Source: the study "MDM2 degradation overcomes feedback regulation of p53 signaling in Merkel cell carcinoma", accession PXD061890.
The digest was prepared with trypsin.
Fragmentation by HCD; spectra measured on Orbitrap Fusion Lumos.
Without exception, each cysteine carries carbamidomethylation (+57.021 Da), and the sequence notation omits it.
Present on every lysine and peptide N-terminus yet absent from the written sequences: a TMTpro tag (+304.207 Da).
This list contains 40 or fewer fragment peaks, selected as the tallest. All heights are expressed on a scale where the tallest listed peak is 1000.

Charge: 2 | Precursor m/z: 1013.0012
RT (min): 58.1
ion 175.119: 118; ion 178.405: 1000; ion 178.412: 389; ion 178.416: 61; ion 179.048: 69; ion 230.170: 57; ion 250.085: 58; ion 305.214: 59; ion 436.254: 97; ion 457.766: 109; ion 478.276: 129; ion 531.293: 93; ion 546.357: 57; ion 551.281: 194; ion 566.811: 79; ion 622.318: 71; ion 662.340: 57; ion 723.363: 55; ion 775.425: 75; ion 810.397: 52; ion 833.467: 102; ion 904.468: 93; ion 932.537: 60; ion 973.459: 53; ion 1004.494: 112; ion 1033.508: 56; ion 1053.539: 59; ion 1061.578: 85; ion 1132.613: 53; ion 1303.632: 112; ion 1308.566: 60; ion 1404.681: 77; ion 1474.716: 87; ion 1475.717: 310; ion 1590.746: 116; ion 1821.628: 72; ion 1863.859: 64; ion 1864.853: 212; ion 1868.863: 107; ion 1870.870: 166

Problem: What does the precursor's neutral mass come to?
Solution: Take the m/z, subtract 1.00728, multiply what remains by 2, and you get 2023.988 Da.

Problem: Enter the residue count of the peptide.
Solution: Peptide length = 16 residues.

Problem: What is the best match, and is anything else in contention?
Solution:
1. MDATSYSSIASEFGVR, probability 99%

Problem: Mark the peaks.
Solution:
175.119: y1
305.214: tag ion
436.254: b1
478.276: y4
551.281: b2
622.318: b3
723.363: b4
810.397: b5
973.459: b6
1474.716: y14

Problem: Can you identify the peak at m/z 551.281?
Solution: What appears at m/z 551.281 is b2, namely the first 2 residues (MD), charge 1+.